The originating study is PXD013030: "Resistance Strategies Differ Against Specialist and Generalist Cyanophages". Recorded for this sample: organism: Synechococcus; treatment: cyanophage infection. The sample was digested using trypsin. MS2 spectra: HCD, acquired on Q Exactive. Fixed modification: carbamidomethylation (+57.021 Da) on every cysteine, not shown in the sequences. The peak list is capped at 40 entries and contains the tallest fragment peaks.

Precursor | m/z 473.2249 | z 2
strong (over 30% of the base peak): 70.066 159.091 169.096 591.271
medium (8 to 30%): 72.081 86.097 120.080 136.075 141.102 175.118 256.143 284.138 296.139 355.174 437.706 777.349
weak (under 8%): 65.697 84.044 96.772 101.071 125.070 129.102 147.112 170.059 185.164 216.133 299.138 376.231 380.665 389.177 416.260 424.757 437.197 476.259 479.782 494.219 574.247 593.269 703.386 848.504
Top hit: APWPGMMR - 99%
Precursor error: -0.9 ppm
Matched intensity: 67%
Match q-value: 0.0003
Precursor neutral mass: 944.435 Da
Order not fixed by the main ion series: none
Marked peaks:
- 175.118: y1
- 437.197: y3
- 494.219: y4
- 591.271: y5
- 296.139: y5(2+)
- 777.349: y6
- 389.177: y6(2+)
- 437.706: y7(2+)
- 169.096: b2
- 355.174: b3
- 574.247: y5-NH3
- 380.665: y6-NH3(2+)
- 141.102: a2
- 256.143: PW-CO internal
- 284.138: PW internal
- 70.066: imm. P
- 159.091: imm. W